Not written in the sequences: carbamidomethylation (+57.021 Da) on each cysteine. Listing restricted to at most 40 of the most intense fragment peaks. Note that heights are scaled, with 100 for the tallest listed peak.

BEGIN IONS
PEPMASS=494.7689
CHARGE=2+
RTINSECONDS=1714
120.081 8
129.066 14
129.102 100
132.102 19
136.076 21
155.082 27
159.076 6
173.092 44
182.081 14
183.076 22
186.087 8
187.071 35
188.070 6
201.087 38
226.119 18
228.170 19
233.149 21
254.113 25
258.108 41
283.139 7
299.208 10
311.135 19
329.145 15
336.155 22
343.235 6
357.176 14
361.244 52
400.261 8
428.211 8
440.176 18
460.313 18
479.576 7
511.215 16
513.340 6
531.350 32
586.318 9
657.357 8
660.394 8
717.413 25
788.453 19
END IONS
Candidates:
- EAAGEAVKTL: very strong
Mass error: -0.4 ppm; Observed mass: 987.523 Da
Assigned peaks: internal AG 129.066 | y1 132.102 | internal GE-CO 159.076 | a2 173.092 | b2-H2O 183.076 | internal GE 187.071 | b2 201.087 | internal VK 228.170 | y2 233.149 | b3-H2O 254.113 | internal AGE 258.108 | internal AVK 299.208 | b4-H2O 311.135 | b4 329.145 | y3-H2O 343.235 | internal GEAV 357.176 | y3 361.244 | b5-H2O 440.176 | y4 460.313 | b6-H2O 511.215 | y5-H2O 513.340 | y5 531.350 | y6 660.394 | y7 717.413 | y8 788.453

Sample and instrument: Organism(s): Homo sapiens. Experimental condition: strain: HEK 293T; extract: chymotrypsin digest. The protein sample was treated with chymotrypsin for digestion. The measurements used Q Exactive as the mass spectrometer and HCD for fragmentation.